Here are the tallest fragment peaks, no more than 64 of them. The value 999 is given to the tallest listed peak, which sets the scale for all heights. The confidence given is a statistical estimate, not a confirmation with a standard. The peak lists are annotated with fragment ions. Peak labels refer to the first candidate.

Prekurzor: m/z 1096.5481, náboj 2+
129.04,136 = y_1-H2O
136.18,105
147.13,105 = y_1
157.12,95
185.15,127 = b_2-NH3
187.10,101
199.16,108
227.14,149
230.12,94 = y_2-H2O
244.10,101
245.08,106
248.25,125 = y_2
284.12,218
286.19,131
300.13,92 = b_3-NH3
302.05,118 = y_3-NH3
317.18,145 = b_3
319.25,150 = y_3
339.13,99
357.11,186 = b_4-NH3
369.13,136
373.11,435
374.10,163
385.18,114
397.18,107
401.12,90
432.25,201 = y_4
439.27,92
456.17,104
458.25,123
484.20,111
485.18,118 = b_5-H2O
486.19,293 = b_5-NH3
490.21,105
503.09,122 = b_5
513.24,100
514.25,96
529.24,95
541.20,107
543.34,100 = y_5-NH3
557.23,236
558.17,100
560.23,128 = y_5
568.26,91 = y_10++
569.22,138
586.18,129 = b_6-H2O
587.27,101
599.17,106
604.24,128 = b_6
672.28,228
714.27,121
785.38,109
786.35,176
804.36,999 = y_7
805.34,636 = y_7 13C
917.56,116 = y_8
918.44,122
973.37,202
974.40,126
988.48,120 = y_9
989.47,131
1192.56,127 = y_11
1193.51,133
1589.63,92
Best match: SNDGETPEGLGFAIPFQLATK (moderate); SNDGETPEGIGFAIPFQLATK (very weak)
I/L variants: identical fragment masses.
Precursor neutral mass: 2191.082 Da

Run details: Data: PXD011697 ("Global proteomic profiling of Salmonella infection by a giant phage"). Sample from Salmonella phage SPN3US. Cells pelleted, boiled in SDS buffer, separated on 12% SDS-PAGE, each lane cut into six slices, reduced (TCEP), alkylated (iodoacetamide), trypsin digested in gel; HPLC-ESI-MS/MS on Orbitrap Fusion Lumos. Sample conditions: material: cells; medium: M9CA medium with glucose. Digestion enzyme: trypsin. Spectrometer: Orbitrap Fusion Lumos. Low-resolution MS/MS; allow 0.5 m/z on fragment masses.